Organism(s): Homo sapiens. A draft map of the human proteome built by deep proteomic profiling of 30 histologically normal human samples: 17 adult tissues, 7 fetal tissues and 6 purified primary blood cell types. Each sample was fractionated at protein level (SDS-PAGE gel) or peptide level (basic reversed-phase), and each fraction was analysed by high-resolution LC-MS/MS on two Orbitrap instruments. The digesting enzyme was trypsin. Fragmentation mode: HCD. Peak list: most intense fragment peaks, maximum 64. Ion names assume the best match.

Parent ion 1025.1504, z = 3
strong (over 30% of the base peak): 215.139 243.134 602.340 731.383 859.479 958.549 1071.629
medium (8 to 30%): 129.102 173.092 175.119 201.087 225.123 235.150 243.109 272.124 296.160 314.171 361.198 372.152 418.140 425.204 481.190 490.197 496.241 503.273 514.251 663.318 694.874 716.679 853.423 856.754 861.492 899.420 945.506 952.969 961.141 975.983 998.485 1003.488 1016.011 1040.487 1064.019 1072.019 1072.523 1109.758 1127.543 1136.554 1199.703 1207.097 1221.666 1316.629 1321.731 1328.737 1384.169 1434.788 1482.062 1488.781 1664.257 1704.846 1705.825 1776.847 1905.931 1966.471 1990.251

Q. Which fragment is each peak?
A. 175.119 (y1), 361.198 (y2), 503.273 (y4), 602.340 (y5), 731.383 (y6), 859.479 (y7), 958.549 (y8), 1071.629 (y9), 1199.703 (y10), 1328.737 (y11), 1488.781 (y12), 1704.846 (y14), 952.969 (y16(2+)), 1003.488 (y17(2+)), 1072.019 (y18(2+)), 1207.097 (y21(2+)), 243.134 (b2), 314.171 (b3), 514.251 (b5), 1127.543 (y19-NH3(2+)), 225.123 (b2-H2O), 296.160 (b3-H2O), 425.204 (b4-H2O), 496.241 (b5-H2O), 215.139 (a2), 173.092 (internal TA), 201.087 (internal AE), 272.124 (internal AEA), 418.140 (internal C[Carbamidomethyl]EQ), 1072.523 (y18(2+) isotope)

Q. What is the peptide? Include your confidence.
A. ELAEAM[Oxidation]AAQHTAESEC[Carbamidomethyl]EQLVKEVAAWR, 99%

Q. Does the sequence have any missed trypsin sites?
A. The enzyme failed to cut after K21, giving a count of 1.